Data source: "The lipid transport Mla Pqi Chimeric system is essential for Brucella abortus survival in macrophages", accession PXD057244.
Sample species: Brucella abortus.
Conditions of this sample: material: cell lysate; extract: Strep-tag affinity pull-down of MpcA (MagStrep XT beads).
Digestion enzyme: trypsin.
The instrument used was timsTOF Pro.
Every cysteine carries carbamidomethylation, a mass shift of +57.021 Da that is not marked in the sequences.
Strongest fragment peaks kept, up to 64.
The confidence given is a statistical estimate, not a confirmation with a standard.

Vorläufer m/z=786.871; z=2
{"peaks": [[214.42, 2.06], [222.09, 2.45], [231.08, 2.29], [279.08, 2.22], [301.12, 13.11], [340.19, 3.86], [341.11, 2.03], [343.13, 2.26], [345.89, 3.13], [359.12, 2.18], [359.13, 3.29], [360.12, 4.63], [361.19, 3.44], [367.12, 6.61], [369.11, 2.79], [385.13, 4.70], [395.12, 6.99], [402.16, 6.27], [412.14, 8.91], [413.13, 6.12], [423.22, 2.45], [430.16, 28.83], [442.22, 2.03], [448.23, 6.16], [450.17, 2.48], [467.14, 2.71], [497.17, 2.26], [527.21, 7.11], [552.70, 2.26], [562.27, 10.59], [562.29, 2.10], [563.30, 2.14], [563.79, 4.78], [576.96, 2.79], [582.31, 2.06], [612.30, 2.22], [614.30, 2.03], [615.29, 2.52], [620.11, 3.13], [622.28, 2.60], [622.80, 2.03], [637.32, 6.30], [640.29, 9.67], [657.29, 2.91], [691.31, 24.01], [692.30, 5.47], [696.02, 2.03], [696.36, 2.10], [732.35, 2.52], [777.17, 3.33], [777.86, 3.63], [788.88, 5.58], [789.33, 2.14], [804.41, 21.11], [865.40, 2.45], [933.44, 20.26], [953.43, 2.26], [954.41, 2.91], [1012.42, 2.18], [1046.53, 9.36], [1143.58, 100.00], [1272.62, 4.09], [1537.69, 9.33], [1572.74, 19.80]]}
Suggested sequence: ANDEPIEIENSWR
Certainty: 99%
Modifications: none
Formula: C67H101N19O25
Share of listed intensity explained: 67%
Bonds covered: 9 of 12
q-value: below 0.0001
Source protein: Electron transfer flavoprotein-ubiquinone oxidoreductase (BruAb1_0640, Q57EB9)
Measured neutral mass: 1571.727 Da
Order taken from the database: A1-D3, W12-R13
Annotation: y9 = 1143.58, b4 = 430.16, y5 = 691.31, y6 = 804.41, y7 = 933.44, b3 = 301.12, y4 = 562.27, b6 = 640.29, y8 = 1046.53, b4-H2O = 412.14, b5 = 527.21, a4 = 402.16, y3 = 448.23, b4-NH3 = 413.13, y9-NH3^2+ = 563.79, y10 = 1272.62, prec-H2O^2+ = 777.86, y2 = 361.19, b6-H2O = 622.28, b8-NH3 = 865.40, a6 = 612.30, int(NDE) = 359.12, int(PIEIE) = 582.31